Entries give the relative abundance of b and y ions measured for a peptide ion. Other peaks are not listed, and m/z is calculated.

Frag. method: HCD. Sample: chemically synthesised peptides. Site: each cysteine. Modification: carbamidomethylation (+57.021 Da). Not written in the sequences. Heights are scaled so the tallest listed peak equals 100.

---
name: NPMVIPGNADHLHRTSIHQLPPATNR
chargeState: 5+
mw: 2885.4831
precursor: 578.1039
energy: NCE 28
moz: [175.119, 212.103, 279.653, 328.180, 343.143, 390.210, 442.212, 461.247, 555.296, 558.299, 573.772, 626.678, 652.349, 655.352, 664.339, 665.021, 688.700, 707.025, 726.714, 744.720, 745.721, 768.436, 778.072, 896.495]
y: [2, 8, 10, 100, 10, 3, 10, 5, 8, 44, 2, 5, 2, 70, 6, 4, 4, 8, 3, 4, 3, 3, 19, 7]
label: ["y1", "b2", "y5^2+", "y6^2+", "b3", "y3", "b4", "y4", "b5", "y5", "b11^2+", "y16^3+", "b6", "y6", "b18^3+", "y17^3+", "y18^3+", "b19^3+", "y19^3+", "b20^3+", "y20^3+", "y7", "y21^3+", "y8"]

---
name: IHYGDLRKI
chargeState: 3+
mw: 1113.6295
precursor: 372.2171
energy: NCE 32
moz: [132.102, 208.653, 251.150, 260.197, 265.195, 322.708, 351.219, 414.214, 416.298, 432.751, 501.280, 529.382, 586.262, 644.409, 701.430, 864.494]
y: [19, 9, 71, 10, 100, 4, 12, 12, 99, 20, 24, 97, 13, 20, 99, 49]
label: ["y1", "y3^2+", "b2", "y2", "y4^2+", "y5^2+", "y6^2+", "b3", "y3", "y7^2+", "y8^2+", "y4", "b5", "y5", "y6", "y7"]

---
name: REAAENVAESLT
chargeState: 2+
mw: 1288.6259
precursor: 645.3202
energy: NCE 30
moz: [120.066, 233.150, 286.151, 320.182, 336.159, 357.188, 385.693, 421.212, 428.225, 449.224, 485.733, 529.249, 557.268, 585.791, 671.311, 770.379, 841.416, 970.459, 1057.491, 1170.575]
y: [9, 20, 2, 5, 15, 2, 96, 79, 6, 3, 23, 15, 12, 1, 58, 100, 54, 53, 56, 4]
label: ["y1", "y2", "b2", "y3", "b6^2+", "b3", "b7^2+", "b8^2+", "b4", "y4", "b9^2+", "b10^2+", "b5", "b11^2+", "b6", "b7", "b8", "b9", "b10", "b11"]